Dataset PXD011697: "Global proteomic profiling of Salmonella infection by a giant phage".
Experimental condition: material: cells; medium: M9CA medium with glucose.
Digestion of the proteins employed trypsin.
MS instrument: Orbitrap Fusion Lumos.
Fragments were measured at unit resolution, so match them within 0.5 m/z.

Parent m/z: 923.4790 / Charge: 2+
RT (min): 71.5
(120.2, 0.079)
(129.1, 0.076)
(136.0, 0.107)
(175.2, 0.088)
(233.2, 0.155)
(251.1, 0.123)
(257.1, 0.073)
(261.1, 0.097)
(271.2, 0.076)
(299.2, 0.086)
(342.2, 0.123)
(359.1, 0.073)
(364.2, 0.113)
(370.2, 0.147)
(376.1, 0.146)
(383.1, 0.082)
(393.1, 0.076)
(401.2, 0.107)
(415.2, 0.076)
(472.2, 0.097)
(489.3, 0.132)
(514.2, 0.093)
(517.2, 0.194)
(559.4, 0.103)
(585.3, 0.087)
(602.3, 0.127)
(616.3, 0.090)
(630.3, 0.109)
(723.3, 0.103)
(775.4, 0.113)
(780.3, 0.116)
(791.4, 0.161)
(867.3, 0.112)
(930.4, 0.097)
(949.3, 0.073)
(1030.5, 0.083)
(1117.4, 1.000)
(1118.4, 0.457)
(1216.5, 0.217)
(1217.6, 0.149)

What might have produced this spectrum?
LFAGAGIVPASSPVGEW(diox)R (prob. 0.90)

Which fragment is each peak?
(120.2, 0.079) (immonium F)
(129.1, 0.076) (?)
(136.0, 0.107) (?)
(175.2, 0.088) (y1)
(233.2, 0.155) (a2)
(251.1, 0.123) (?)
(257.1, 0.073) (?)
(261.1, 0.097) (b2)
(271.2, 0.076) (?)
(299.2, 0.086) (?)
(342.2, 0.123) (?)
(359.1, 0.073) (?)
(364.2, 0.113) (?)
(370.2, 0.147) (?)
(376.1, 0.146) (y2-NH3)
(383.1, 0.082) (?)
(393.1, 0.076) (y2)
(401.2, 0.107) (?)
(415.2, 0.076) (?)
(472.2, 0.097) (?)
(489.3, 0.132) (a6)
(514.2, 0.093) (?)
(517.2, 0.194) (b6)
(559.4, 0.103) (y10²⁺)
(585.3, 0.087) (?)
(602.3, 0.127) (a7)
(616.3, 0.090) (?)
(630.3, 0.109) (b7)
(723.3, 0.103) (?)
(775.4, 0.113) (y6)
(780.3, 0.116) (?)
(791.4, 0.161) (?)
(867.3, 0.112) (?)
(930.4, 0.097) (?)
(949.3, 0.073) (y8)
(1030.5, 0.083) (?)
(1117.4, 1.000) (y10)
(1118.4, 0.457) (y10 isotope)
(1216.5, 0.217) (y11)
(1217.6, 0.149) (y11 isotope)